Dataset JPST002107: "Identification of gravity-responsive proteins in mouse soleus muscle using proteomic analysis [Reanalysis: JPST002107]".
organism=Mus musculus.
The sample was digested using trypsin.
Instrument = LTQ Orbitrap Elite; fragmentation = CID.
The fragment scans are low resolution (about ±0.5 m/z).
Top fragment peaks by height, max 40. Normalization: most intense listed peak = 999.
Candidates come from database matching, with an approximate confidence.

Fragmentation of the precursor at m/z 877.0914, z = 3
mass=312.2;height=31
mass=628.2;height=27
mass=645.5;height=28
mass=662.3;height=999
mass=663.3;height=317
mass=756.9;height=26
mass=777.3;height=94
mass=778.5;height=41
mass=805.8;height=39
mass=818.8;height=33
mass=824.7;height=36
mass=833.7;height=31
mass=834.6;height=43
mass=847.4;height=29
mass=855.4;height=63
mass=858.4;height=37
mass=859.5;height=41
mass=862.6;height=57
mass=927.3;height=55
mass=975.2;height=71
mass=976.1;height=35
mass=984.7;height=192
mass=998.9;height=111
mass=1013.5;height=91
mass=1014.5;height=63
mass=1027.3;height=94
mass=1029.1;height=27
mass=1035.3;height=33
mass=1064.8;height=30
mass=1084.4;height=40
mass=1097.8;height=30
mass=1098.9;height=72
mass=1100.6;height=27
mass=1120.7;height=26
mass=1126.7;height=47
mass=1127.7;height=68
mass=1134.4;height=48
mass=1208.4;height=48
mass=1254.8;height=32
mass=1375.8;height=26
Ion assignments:
ion	m/z
y(5)	662.3
y(5) 13C	663.3
y(6)	777.3
y(6) 13C	778.5
y(7)-H2O	858.4
b(16) 2+	927.3
b(17) 2+	984.7
y(16) 2+	998.9
y(8)	1013.5
y(8) 13C	1014.5
b(19) 2+	1097.8
b(10)	1100.6
y(9)	1126.7
y(19) 2+	1134.4
y(10)	1254.8
Leading candidate: [Carbamidomethyl]-GTFASLSELHC[Carbamidomethyl]DKLHVDPENFR - about even; else GTFASLSELH[Carbamidomethyl]C[Carbamidomethyl]DKLHVDPENFR - less likely
The doubt is over which residue is modified.
Observed mass: 2628.252 Da